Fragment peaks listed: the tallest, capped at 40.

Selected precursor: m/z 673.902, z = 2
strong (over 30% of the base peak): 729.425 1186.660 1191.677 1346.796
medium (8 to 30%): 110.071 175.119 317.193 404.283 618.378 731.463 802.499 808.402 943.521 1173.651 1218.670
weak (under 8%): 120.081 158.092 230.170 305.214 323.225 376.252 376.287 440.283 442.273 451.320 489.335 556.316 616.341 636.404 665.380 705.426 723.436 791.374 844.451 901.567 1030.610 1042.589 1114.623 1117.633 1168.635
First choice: (+304.21)-VVDLAVEAAR (confident, 99%)
Modified residues: a TMTpro tag on the N-terminus | Formula: C53[13C]7H104N14[15N]2O18 | Calculated mass: 1345.7890 Da | Share of listed intensity explained: 45% | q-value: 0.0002 | From protein: Cytosolic endo-beta-N-acetylglucosaminidase (Engase, A6HL61) | Residues: 686-695 | Protein's organism: Rattus norvegicus | Measured neutral mass: 1345.789 Da | Order taken from the database: none
Fragment assignments: 175.119 [y1 +R]; 317.193 [y3 +AA]; 616.341 [y6 +AVE]; 729.425 [y7 +L]; 844.451 [y8 +D]; 943.521 [y9 +V]; 404.283 [b1 +(+304.21)-V]; 618.378 [b3 +VD]; 731.463 [b4 +L]; 802.499 [b5 +A]; 901.567 [b6 +V]; 1030.610 [b7 +E]; 158.092 [y1-NH3]; 376.287 [a1]; 1346.796 [precursor]; 305.214 [intact tag]

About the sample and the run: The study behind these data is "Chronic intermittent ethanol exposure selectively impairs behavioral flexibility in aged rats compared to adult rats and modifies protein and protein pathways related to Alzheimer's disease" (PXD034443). The sample is from Rattus norvegicus. Sample details: material: hippocampus; time: young adult (8 weeks old at start); tmt mix: ethanol gavage and water gavage rats; fraction: 24. Proteolysis: trypsin. Spectrometer: Q Exactive HF.